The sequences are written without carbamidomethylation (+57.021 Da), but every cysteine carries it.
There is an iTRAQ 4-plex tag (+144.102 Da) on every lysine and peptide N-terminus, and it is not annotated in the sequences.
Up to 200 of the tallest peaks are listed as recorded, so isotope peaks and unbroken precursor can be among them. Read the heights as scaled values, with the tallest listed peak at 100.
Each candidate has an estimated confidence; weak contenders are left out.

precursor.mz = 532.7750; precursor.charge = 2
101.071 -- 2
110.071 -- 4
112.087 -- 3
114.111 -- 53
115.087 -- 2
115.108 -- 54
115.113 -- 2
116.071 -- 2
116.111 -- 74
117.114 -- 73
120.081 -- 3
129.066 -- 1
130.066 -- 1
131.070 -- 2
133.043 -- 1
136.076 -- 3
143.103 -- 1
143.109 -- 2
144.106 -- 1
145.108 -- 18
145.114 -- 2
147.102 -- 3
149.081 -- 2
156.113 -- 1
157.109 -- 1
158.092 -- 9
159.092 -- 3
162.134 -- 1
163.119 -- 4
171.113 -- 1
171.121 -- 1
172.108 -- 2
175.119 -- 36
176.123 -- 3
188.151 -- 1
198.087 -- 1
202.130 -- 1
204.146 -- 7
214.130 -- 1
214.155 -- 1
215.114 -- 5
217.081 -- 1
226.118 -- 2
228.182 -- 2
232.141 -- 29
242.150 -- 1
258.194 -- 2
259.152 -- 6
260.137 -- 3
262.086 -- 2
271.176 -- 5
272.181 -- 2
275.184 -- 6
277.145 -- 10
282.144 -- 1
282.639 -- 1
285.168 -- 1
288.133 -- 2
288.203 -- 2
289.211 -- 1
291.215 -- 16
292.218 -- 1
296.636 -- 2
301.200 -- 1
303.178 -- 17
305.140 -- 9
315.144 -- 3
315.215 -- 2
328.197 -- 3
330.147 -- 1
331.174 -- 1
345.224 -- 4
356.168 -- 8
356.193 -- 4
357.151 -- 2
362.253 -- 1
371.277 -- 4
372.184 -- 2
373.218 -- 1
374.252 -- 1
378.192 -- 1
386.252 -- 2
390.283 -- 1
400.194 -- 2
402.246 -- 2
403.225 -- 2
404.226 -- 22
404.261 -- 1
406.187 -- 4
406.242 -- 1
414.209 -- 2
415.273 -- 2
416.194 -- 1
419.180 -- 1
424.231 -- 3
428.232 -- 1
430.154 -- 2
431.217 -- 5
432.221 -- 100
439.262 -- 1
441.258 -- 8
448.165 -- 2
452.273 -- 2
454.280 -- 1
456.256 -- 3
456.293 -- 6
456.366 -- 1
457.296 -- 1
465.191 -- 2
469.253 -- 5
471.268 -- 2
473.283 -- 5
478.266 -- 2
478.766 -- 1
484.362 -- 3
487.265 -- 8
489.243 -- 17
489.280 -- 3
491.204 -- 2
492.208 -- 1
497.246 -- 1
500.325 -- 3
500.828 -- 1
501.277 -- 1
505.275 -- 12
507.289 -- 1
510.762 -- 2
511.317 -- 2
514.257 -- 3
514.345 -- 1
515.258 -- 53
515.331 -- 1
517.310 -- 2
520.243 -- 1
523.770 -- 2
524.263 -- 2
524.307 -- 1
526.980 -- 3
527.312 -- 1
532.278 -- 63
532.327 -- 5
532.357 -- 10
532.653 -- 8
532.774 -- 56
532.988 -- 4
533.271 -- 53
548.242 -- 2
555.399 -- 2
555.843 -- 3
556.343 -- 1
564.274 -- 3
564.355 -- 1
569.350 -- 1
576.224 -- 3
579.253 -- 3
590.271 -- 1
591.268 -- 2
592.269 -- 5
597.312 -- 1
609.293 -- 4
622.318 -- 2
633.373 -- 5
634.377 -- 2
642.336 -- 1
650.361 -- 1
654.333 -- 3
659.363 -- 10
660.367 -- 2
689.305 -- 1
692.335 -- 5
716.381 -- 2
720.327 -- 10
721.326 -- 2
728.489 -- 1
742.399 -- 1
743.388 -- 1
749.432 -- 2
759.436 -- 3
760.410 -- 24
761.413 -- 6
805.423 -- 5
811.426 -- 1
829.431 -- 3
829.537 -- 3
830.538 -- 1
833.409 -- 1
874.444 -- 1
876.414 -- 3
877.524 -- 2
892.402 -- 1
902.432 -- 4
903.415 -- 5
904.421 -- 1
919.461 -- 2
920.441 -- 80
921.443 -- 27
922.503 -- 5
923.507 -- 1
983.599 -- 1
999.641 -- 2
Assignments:
116.111  tag reporter
117.114  tag reporter
532.774  parent++
115.108  tag reporter
114.111  tag reporter
533.271  parent++ isotope
175.119  y1
232.141  y2
760.410  y6
145.108  cleaved tag
720.327  b4
277.145  a1
659.363  y5
158.092  y1-NH3
305.140  b1
761.413  y6 isotope
473.283  y4
692.335  a4
215.114  y2-NH3
592.269  b3
345.224  y3
406.187  b2
564.274  a3
456.256  y4-NH3
328.197  y3-NH3
159.092  Imm-W
176.123  y1 isotope
112.087  Imm-R-NH3
660.367  y5 isotope
101.071  Imm-Q
721.326  b4 isotope
523.770  parent-H2O++
115.113  tag reporter
524.263  parent-NH3++
214.130  y2-H2O
133.043  Imm-C(cam)
416.194  internal TWQ
833.409  b5
157.109  y1-H2O
642.336  y5-NH3
743.388  y6-NH3
742.399  y6-H2O
378.192  a2
428.232  internal WQL
Sequence: CTWQLGR
Conf.: almost certain, 99%
Not ruled out: none
Formula: C43[13C]3H73N14[15N]O12S
Precursor error: -0.0 ppm
Matched intensity: 44%
Bonds covered: 6 of 6
Protein's organism: Mus musculus
Neutral mass: 1063.535 Da
Stretches of unproven order: none

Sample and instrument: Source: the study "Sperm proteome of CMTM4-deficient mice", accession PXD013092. Sample: Mus musculus. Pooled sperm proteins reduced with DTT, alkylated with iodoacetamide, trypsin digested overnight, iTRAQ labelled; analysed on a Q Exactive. The sample was digested using trypsin. For these measurements the instrument was Q Exactive.